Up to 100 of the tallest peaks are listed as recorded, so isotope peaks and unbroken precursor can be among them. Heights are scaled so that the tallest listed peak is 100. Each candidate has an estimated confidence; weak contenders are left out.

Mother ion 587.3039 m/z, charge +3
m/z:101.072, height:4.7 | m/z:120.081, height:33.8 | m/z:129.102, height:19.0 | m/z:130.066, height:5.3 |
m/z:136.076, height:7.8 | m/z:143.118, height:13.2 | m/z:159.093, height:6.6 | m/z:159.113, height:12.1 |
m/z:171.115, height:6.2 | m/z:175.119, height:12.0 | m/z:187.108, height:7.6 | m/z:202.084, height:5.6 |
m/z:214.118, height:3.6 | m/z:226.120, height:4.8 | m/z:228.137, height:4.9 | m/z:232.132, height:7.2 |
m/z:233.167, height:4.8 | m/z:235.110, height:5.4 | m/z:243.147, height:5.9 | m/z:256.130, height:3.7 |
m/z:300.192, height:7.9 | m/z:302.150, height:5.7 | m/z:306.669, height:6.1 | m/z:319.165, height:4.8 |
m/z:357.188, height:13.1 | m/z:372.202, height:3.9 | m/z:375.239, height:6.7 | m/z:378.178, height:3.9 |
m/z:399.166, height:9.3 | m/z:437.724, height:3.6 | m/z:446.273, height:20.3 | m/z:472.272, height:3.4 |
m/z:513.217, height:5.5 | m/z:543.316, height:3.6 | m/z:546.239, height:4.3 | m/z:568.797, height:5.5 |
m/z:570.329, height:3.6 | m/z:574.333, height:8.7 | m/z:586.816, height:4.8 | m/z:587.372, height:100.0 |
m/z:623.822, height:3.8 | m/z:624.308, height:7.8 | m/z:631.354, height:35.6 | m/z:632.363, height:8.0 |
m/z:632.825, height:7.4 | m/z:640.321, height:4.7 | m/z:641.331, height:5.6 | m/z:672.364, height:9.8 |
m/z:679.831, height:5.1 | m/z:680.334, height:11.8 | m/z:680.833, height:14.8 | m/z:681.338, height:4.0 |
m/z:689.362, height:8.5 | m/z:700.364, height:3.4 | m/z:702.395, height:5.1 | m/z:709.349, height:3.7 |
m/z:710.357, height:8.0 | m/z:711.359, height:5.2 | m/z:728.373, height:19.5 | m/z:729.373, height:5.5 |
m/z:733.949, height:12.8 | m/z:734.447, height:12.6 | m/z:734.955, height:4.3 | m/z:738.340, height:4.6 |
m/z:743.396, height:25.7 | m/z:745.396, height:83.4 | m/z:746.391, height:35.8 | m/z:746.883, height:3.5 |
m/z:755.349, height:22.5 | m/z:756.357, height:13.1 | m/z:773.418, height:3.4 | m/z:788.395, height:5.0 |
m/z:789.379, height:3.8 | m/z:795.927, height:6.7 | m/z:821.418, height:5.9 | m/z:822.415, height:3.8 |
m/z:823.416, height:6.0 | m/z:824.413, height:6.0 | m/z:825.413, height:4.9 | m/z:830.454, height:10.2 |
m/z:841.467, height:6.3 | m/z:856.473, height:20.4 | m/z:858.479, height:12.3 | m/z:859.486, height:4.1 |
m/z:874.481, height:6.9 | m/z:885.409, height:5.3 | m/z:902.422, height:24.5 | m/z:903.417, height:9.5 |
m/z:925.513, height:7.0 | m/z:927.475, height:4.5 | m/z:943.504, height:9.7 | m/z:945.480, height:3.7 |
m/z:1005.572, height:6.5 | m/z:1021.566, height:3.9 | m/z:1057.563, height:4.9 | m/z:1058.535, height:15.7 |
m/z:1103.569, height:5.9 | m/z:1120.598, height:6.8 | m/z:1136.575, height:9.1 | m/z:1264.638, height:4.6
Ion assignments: 101.072 is imm. Q; 120.081 is imm. F; 159.093 is imm. W; 175.119 is y1; 226.120 is b2-NH3; 228.137 is internal IN; 243.147 is b2; 357.188 is b3; 375.239 is y3; 378.178 is b6++; 399.166 is internal PWD; 446.273 is y4; 546.239 is internal PWDF; 574.333 is y5; 631.354 is y6; 632.363 is y6 isotope; 640.321 is b5; 728.373 is y7-NH3; 729.373 is y7-NH3 isotope; 745.396 is y7; 755.349 is b6; 756.357 is b6 isotope; 823.416 is y14++; 841.467 is y8-NH3; 858.479 is y8; 859.486 is y8 isotope; 902.422 is b7; 903.417 is b7 isotope
Best hit: NKNPWDFINGQATVR
Confidence: 99%
Modified residues: none | Error: +5.5 ppm | Intensity explained: 39% | Bond coverage: 12 of 14 | Species: Cellulophaga lytica
Further peaks fit a co-eluting peptide: GIVNLQDFTADGIKNR, 3+, precursor 587.65. Ions: 171.115 is b2; 702.395 is y6; 874.481 is y8; 1136.575 is y10; 1264.638 is y11

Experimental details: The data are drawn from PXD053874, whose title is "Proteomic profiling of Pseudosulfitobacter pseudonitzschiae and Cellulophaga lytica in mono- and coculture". The study covers Cellulophaga lytica and Pseudosulfitobacter pseudonitzschiae. Sample conditions: material: cells from agar colonies; medium: RMAR agar (1.2% agar). Proteolytic enzyme: trypsin. Instrument: Orbitrap Exploris 480; fragmentation: HCD.